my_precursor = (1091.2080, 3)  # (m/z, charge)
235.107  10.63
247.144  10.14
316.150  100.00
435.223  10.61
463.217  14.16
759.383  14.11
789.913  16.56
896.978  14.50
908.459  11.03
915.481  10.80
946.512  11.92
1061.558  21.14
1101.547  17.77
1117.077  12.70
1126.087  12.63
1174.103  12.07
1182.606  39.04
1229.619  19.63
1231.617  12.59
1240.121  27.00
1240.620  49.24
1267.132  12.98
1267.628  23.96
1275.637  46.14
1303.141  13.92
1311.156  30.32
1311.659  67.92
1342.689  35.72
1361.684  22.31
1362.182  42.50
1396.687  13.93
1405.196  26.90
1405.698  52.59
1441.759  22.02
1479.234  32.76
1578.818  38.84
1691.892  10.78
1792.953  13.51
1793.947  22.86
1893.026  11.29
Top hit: SEVFSTAADNQTEVTIHVLQGERPMAAQNK (99%)
Formula: C138H223N41O49S
Error: +2.5 ppm
Share of listed intensity explained: 90%
Order not shown by the fragments: S1-V3, N10-Q11, T12-E13, L19-Q20, G21-E22, P24-K30
Interpreted peaks:
235.107  10.63 int(FS)
247.144  10.14 int(VF)
316.150  100.00 b3
435.223  10.61 a4
463.217  14.16 b4
759.383  14.11 y7
789.913  16.56 y14++
896.978  14.50 y16++
908.459  11.03 unknown
915.481  10.80 y8
946.512  11.92 y17++
1061.558  21.14 y19++
1101.547  17.77 y10
1117.077  12.70 y20-NH3++
1126.087  12.63 unknown
1174.103  12.07 y21-NH3++
1182.606  39.04 y21++
1229.619  19.63 unknown
1231.617  12.59 y22-NH3++
1240.121  27.00 y22++
1240.620  49.24 y22++ iso1
1267.132  12.98 y23-NH3++
1267.628  23.96 y23-NH3++ iso1
1275.637  46.14 y23++
1303.141  13.92 unknown
1311.156  30.32 y24++
1311.659  67.92 y24++ iso1
1342.689  35.72 y12
1361.684  22.31 y25++
1362.182  42.50 y25++ iso1
1396.687  13.93 y26-NH3++
1405.196  26.90 y26++
1405.698  52.59 y26++ iso1
1441.759  22.02 y13
1479.234  32.76 unknown
1578.818  38.84 y14
1691.892  10.78 y15
1792.953  13.51 y16
1793.947  22.86 y16 iso1
1893.026  11.29 unknown

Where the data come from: The proteins underwent trypsin digestion. Instrument used: Q Exactive. Fragmentation used: HCD.